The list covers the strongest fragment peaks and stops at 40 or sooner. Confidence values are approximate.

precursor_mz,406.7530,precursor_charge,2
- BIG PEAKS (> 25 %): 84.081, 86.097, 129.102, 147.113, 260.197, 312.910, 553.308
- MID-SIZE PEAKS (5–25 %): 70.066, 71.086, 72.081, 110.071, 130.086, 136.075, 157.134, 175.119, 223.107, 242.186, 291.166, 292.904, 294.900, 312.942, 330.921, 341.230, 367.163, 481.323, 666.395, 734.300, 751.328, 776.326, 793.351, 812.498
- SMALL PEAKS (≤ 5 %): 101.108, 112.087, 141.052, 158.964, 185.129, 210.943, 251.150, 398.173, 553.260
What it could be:
1) ALRPDLK, probability 95%
Elemental formula: C36H65N11O10; Cleavages seen: 4 of 6; Species: Nitrososphaera viennensis; Neutral mass: 811.491 Da; Order not shown by the fragments: A1-L2, P4-D5
Annotated peaks: 70.066 imm(P), 84.081 imm(K-NH3), 86.097 imm(L/I), 101.108 imm(K), 112.087 imm(R-NH3), 129.102 y1-H2O, 130.086 y1-NH3, 147.113 y1, 157.134 a2, 185.129 b2, 242.186 y2-H2O, 260.197 y2, 341.230 b3, 553.308 b5, 666.395 b6, 812.498 precursor

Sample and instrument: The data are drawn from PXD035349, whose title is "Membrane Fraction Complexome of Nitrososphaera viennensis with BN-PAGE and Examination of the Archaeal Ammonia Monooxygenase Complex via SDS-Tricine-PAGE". Taxonomy: Nitrososphaera viennensis EN76. Cleavage enzyme: trypsin. The peptides were measured on Q Exactive HF. Fragments with a clear isotope pattern were recalculated as singly charged ions.